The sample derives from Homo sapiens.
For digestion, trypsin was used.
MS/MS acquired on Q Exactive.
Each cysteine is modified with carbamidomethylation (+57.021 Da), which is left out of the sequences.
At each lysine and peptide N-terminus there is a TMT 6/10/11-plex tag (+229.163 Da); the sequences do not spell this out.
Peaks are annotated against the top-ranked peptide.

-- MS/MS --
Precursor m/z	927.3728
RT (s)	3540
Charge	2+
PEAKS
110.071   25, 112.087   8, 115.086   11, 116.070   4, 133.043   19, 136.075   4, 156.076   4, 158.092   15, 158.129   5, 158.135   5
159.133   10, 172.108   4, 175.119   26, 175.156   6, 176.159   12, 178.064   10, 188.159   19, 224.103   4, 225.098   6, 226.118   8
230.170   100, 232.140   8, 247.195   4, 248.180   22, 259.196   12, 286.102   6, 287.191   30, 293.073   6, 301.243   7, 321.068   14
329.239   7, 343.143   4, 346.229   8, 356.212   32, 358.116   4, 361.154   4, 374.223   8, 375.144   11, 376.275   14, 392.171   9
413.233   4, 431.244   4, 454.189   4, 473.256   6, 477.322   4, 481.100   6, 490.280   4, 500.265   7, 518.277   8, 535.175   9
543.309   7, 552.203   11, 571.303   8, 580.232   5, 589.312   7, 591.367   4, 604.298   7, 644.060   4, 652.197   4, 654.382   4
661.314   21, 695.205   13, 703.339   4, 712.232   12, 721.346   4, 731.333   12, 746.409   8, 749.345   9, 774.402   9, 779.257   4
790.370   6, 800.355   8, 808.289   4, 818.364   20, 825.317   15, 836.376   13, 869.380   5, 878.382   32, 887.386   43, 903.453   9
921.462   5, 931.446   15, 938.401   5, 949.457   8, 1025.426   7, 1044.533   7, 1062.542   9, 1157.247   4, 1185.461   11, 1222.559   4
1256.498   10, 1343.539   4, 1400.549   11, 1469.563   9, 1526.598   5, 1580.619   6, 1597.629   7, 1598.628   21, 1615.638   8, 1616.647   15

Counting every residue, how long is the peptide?
Residues: 14.

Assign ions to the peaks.
175.119 (y(1)+); 232.140 (y(2)+); 392.171 (y(3)+); 552.203 (y(4)+); 712.232 (y(5)+); 825.317 (y(6)+); 938.401 (y(7)+); 1025.426 (y(8)+); 1185.461 (y(9)+); 1256.498 (y(10)+); 1343.539 (y(11)+); 1400.549 (y(12)+); 287.191 (b(1)+); 454.189 (b(2)+); 158.092 (y(1)-NH3+); 375.144 (y(3)-NH3+); 535.175 (y(4)-NH3+); 695.205 (y(5)-NH3+); 808.289 (y(6)-NH3+); 1469.563 (y(13)-H3PO4+); 356.212 (b(2)-H3PO4+); 413.233 (b(3)-H3PO4+); 500.265 (b(4)-H3PO4+); 580.232 (b(4)-H2O+); 571.303 (b(5)-H3PO4+); 731.333 (b(6)-H3PO4+); 818.364 (b(7)-H3PO4+); 931.446 (b(8)-H3PO4+); 1044.533 (b(9)-H3PO4+); 259.196 (a(1)+); 878.382 (prec-H3PO4++); 343.143 (int(CSL-H2O)); 361.154 (int(CSL)); 481.100 (int(CCC)); 112.087 (R-NH3 immonium); 133.043 (C(cam) immonium); 230.170 (intact tag)

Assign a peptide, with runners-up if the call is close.
GS[Phospho]GSACSLLCCCGR (confidence 95%)

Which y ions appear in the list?
y1, y2, y3, y4, y5, y6, y7, y8, y9, y10, y11 and y12.

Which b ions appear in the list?
b1 and b2.

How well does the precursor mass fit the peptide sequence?
The error is +1.0 ppm relative to the theoretical m/z of 927.3719.

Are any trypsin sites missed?
Count: 0.